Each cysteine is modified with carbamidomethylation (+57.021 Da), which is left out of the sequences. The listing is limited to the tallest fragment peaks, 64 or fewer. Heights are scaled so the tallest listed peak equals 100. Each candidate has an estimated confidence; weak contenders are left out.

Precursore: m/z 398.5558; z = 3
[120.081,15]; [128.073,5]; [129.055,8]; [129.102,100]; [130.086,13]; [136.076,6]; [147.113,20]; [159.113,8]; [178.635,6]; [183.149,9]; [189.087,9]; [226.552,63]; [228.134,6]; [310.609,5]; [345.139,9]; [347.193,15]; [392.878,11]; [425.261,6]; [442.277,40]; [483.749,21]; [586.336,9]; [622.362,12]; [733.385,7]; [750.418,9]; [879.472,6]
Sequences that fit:
  KVSEQFKAEK (0.99)
Modifications: none | Molecular formula: C53H88N14O17 | Theoretical neutral mass: 1192.6452 Da | Mass error: +0.3 ppm | Bond coverage: 6 of 9 | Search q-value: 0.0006 | Measured neutral mass: 1192.646 Da | Order not fixed by the main ion series: K1-V2, F6-K7, A8-E9
Annotation:
  120.081 imm. F
  129.102 y1-H2O
  130.086 y1-NH3
  147.113 y1
  345.139 int SEQ
  347.193 y3
  392.878 parent-NH3+++
  483.749 y8++
  622.362 y5
  733.385 y6-NH3
  750.418 y6
  879.472 y7

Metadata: The sample: organism: Fervidobacterium sp; strain: DSM 21710; genome: CP126500. For digestion, trypsin was used. The data come from Orbitrap Exploris 480.